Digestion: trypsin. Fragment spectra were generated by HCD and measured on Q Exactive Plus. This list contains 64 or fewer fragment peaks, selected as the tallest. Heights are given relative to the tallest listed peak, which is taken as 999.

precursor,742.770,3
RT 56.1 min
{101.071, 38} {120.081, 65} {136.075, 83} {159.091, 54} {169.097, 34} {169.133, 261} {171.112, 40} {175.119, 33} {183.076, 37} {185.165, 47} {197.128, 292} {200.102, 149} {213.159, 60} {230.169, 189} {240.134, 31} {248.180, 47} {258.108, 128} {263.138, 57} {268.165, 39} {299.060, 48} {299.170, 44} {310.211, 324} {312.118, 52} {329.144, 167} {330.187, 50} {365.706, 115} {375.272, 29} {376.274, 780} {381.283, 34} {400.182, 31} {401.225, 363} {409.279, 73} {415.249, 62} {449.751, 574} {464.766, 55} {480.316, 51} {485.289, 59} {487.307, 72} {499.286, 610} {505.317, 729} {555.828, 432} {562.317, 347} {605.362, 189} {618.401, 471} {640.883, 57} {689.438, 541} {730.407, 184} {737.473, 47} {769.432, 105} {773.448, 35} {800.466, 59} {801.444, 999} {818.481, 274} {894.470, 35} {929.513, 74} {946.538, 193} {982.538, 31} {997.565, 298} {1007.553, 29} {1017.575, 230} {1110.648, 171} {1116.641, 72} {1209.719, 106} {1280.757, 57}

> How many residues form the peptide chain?
A total of 17 residues.

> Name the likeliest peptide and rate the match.
[TMT6plex]-NAFPAAPVLVAQEALEK[TMT6plex]
Match probability: 0.99

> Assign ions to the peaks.
m/z 376.274: y1
m/z 505.317: y2
m/z 618.401: y3
m/z 689.438: y4
m/z 818.481: y5
m/z 946.538: y6
m/z 1017.575: y7
m/z 1116.641: y8
m/z 415.249: b2
m/z 562.317: b3
m/z 730.407: b5
m/z 801.444: b6
m/z 997.565: b8
m/z 1110.648: b9
m/z 1209.719: b10
m/z 1280.757: b11
m/z 487.307: y2-H2O
m/z 800.466: y5-H2O
m/z 929.513: y6-NH3
m/z 464.766: y6-H2O++
m/z 773.448: a6
m/z 169.097: int. PA
m/z 169.133: int. PV-CO
m/z 171.112: int. VA
m/z 185.165: int. VL-CO
m/z 197.128: int. PV
m/z 200.102: int. AQ
m/z 213.159: int. VL
m/z 240.134: int. PAA
m/z 258.108: int. QE
m/z 268.165: int. APV
m/z 299.170: int. VAQ
m/z 310.211: int. PVL
m/z 329.144: int. AQE
m/z 400.182: int. AQEA
m/z 409.279: int. PVLV
m/z 480.316: int. PVLVA
m/z 101.071: immonium Q
m/z 120.081: immonium F
m/z 230.169: intact tag